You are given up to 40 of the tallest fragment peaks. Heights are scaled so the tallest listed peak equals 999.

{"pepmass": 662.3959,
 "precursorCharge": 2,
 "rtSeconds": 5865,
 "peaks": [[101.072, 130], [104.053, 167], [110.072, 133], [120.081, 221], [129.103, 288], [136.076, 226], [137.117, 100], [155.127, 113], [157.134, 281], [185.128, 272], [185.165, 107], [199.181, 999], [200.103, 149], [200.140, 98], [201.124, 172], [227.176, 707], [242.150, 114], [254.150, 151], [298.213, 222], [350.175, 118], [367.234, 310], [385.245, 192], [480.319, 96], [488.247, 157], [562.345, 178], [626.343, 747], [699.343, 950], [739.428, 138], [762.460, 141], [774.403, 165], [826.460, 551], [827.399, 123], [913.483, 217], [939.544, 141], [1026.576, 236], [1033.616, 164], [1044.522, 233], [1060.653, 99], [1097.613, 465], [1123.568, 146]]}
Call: LIASISLPQM(ox)VK(+8) (very high)
Mods: oxidation on M10 and a heavy SILAC label on K12; Chemical formula: C53[13C]6H106N12[15N]2O17S; Theoretical neutral mass: 1322.7723 Da; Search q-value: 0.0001; Protein match: GH07286p (Dmel\CG13850, Q9VD14); Protein positions: 196-207; Neutral mass: 1322.777 Da; Residues whose order the peaks leave open: P8-V11
Peak annotations: 101.072 imm. Q, 104.053 imm. M, 137.117 y1-H2O, 155.127 y1, 157.134 IA-CO internal, 185.128 IA internal, 199.181 a2, 201.124 SI internal, 227.176 b2, 298.213 b3, 367.234 b4-H2O, 385.245 b4, 480.319 b5-H2O, 562.345 y5-CH4SO, 626.343 y5, 739.428 y6, 762.460 y7-CH4SO, 826.460 y7, 939.544 y8, 1026.576 y9, 1033.616 y10-CH4SO, 1097.613 y10

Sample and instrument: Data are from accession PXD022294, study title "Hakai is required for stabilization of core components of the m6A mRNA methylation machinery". organism=Drosophila melanogaster. Conditions of this sample: strain: S2R+; material: cells; silac mix: Hakai knockdown (heavy) vs lacZ control knockdown (light), forward. Proteins were digested with trypsin. MS instrument: Q Exactive Plus | fragmentation: HCD.